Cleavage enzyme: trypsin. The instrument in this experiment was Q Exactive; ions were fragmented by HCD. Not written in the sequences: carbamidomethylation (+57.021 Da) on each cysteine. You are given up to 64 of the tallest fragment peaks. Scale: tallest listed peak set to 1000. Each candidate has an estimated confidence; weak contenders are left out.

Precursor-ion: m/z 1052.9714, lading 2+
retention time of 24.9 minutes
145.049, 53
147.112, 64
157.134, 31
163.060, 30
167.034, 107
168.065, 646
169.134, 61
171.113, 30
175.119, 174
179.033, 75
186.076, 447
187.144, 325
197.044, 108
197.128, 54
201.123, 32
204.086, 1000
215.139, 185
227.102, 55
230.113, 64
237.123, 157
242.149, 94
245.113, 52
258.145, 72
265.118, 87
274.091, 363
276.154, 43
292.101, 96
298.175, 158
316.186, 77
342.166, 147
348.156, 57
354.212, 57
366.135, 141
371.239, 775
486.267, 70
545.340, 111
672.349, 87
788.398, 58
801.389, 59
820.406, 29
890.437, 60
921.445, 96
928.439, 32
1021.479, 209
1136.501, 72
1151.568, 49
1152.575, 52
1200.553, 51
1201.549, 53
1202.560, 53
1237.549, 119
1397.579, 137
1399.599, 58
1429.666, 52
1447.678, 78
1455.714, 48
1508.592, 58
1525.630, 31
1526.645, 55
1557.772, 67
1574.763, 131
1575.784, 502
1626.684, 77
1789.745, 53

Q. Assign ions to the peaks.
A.
- y1, 175.119
- a2, 187.144
- b2-H2O, 197.128
- b2, 215.139
- b3-H2O, 298.175
- b3, 316.186
- y3-NH3, 354.212
- y3, 371.239
- y4, 486.267
- y5, 672.349
- y6, 801.389
- y8, 1021.479
- y9, 1136.501
- y10, 1237.549
- y11, 1397.579
- y12, 1525.630
- y12 isotope, 1526.645
- y13, 1626.684
- y14, 1789.745

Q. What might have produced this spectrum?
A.
1. TITYTQCTDGYEWDPVR - very high, 99%

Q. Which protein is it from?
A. EGF-containing fibulin-like extracellular matrix protein 1 (EFEMP1, Q12805), residues 23 to 39.

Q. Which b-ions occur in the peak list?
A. b2 and b3.